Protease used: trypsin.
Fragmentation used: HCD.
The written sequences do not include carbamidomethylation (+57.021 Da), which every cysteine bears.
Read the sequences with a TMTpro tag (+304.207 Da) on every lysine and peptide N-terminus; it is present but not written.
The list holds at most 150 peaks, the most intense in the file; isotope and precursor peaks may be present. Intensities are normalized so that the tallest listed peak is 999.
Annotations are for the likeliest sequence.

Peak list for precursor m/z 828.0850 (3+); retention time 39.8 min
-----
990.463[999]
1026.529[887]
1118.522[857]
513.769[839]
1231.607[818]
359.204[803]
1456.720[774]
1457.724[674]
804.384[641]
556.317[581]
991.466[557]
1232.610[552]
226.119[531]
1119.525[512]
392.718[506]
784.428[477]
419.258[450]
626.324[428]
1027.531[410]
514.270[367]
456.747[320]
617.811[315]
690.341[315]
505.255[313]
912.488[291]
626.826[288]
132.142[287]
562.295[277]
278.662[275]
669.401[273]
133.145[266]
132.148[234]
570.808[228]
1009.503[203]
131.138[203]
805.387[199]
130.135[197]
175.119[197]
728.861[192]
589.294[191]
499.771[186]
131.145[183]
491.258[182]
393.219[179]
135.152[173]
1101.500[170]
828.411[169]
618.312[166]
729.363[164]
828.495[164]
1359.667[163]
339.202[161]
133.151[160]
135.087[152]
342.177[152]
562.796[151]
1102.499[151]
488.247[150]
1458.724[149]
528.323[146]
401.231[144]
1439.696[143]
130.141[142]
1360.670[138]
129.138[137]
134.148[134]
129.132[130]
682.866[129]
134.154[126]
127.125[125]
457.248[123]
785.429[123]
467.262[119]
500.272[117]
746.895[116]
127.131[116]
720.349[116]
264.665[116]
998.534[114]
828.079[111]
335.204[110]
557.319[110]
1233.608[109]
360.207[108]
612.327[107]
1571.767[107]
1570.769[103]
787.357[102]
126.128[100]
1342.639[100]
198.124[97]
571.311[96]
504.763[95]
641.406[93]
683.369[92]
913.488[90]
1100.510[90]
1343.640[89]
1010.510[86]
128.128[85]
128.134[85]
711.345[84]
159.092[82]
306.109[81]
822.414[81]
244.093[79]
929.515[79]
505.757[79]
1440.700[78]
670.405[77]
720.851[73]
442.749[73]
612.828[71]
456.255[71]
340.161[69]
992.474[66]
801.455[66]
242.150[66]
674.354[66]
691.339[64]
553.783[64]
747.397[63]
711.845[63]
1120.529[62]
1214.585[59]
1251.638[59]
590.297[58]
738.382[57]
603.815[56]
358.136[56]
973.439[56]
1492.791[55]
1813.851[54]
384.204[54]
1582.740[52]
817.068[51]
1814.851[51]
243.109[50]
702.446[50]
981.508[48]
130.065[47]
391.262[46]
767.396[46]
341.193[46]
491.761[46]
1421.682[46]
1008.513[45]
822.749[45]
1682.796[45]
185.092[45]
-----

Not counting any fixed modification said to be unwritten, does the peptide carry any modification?
The answer is no.

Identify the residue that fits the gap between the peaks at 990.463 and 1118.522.
The interval measures 128.059 and matches glutamine (Q), residue mass 128.059.

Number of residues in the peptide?
It contains 18 residues.

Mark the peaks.
y1 = 175.119; y3 = 359.204; y4 = 488.247; y5 = 589.294; y6 = 690.341; y7 = 804.384; y8 = 990.463; y9 = 1118.522; y10 = 1231.607; y11 = 1359.667; y12 = 1456.720; y12^2 = 728.861; y13 = 1570.769; y15 = 1813.851; b1 = 419.258; b2 = 556.317; b2^2 = 278.662; b3 = 669.401; b3^2 = 335.204; b4 = 784.428; b4^2 = 392.718; b5 = 912.488; b5^2 = 456.747; b6 = 1026.529; b6^2 = 513.769; b7^2 = 562.295; b8 = 1251.638; b8^2 = 626.324; b9^2 = 682.866; b10 = 1492.791; b10^2 = 746.895; y3-18 = 341.193; y3-17 = 342.177; y7-17 = 787.357; y8-17 = 973.439; y9-18 = 1100.510; y9-17 = 1101.500; y10-17 = 1214.585; y11-17 = 1342.639; y12-17 = 1439.696; y12-17^2 = 720.349; b4-17 = 767.396; b4-17^2 = 384.204; b6-18 = 1008.513; b6-17 = 1009.503; b6-18^2 = 504.763; b6-17^2 = 505.255; b7-17^2 = 553.783; b8-17^2 = 617.811; b9-17^2 = 674.354; b10-17^2 = 738.382; a1 = 391.262; a2 = 528.323; a3 = 641.406; a6 = 998.534; parent-17^3 = 822.414; parent^3 = 828.079; int. PS = 185.092; int. PQ-28 = 198.124; int. PQ = 226.119; int. QL = 242.150; int. QN = 243.109; int. DQ = 244.093; int. PQL = 339.202; int. QNP = 340.161; int. DQN = 358.136; int. PQLQ = 467.262; immonium W = 159.092; tag reporter = 126.128; tag reporter = 127.125; tag reporter = 127.131; tag reporter = 128.128; tag reporter = 128.134; tag reporter = 129.132; tag reporter = 129.138; tag reporter = 130.135; tag reporter = 130.141; tag reporter = 131.138; tag reporter = 131.145; tag reporter = 132.142; tag reporter = 132.148; tag reporter = 133.145; tag reporter = 133.151; tag reporter = 134.148; tag reporter = 134.154; tag reporter = 135.152; y3+i = 360.207; b4^2+i = 393.219; b5^2+i = 457.248; b6-17^2+i = 505.757; b6^2+i = 514.270; b2+i = 557.319; b7^2+i = 562.796; y5+i = 590.297; b8-17^2+i = 618.312; b8^2+i = 626.826; b3+i = 670.405; b9^2+i = 683.369; y6+i = 691.339; y12-17^2+i = 720.851; y12^2+i = 729.363; b10^2+i = 747.397; b4+i = 785.429; y7+i = 805.387; parent-17^3+i = 822.749; parent^3+i = 828.411; b5+i = 913.488; y8+i = 991.466; y8+2i = 992.474; b6-17+i = 1010.510; b6+i = 1027.531; y9-17+i = 1102.499; y9+i = 1119.525; y9+2i = 1120.529; y10+i = 1232.610; y10+2i = 1233.608; y11-17+i = 1343.640; y11+i = 1360.670; y12-17+i = 1440.700; y12+i = 1457.724; y12+2i = 1458.724; y13+i = 1571.767; y15+i = 1814.851

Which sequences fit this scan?
NHLDQNPQLQWNTTEPSR
Confidence: secure, 99%

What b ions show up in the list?
b1, b2, b3, b4, b5, b6, b7, b8, b9 and b10.